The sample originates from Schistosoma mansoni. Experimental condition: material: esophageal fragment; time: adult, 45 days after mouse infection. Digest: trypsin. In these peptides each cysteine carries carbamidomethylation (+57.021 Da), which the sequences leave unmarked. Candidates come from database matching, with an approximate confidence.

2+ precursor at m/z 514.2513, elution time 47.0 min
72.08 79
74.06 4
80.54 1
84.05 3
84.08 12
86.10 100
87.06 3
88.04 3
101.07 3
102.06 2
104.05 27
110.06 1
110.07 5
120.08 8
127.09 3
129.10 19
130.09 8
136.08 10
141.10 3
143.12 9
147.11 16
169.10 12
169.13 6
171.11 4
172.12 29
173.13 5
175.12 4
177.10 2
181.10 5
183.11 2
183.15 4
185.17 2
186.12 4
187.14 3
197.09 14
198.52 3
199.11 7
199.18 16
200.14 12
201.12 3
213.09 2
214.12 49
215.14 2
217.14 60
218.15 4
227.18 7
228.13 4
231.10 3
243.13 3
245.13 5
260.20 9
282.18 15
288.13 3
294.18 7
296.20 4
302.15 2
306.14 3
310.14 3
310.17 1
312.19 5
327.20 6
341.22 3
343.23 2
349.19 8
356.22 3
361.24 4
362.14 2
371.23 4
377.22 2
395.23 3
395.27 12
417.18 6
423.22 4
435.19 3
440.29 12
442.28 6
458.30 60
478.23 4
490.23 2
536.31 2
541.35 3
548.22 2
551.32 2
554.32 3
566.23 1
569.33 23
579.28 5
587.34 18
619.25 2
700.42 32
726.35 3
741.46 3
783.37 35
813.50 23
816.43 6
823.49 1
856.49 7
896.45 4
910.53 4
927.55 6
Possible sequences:
  MIGFTEMAK, 0.99
Formula: C45H74N10O13S2
Monoisotopic mass: 1026.4878 Da
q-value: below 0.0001
Taxon: Schistosoma mansoni
Neutral mass: 1026.488 Da
Peaks accounted for: 147.11 [y1 +K], 218.15 [y2 +A], 349.19 [y3 +M], 478.23 [y4 +E], 579.28 [y5 +T], 726.35 [y6 +F], 783.37 [y7 +G], 896.45 [y8 +I], 245.13 [b2 +MI], 302.15 [b3 +G], 129.10 [y1-H2O], 130.09 [y1-NH3], 200.14 [y2-H2O], 201.12 [y2-NH3], 217.14 [a2], 288.13 [int(GFT-H2O)], 306.14 [int(GFT)], 362.14 [int(TEM)], 435.19 [int(GFTE)], 74.06 [immonium T], 84.05 [immonium E-H2O], 84.08 [immonium K-NH3], 86.10 [immonium L/I], 102.06 [immonium E], 104.05 [immonium M], 120.08 [immonium F]
Looks chimeric with: VNLLEPTIK [z=2] - 214.12 [b2], 260.20 [y2], 327.20 [b3], 361.24 [y3], 440.29 [b4], 458.30 [y4], 569.33 [b5], 587.34 [y5], 700.42 [y6], 813.50 [y7], 927.55 [y8]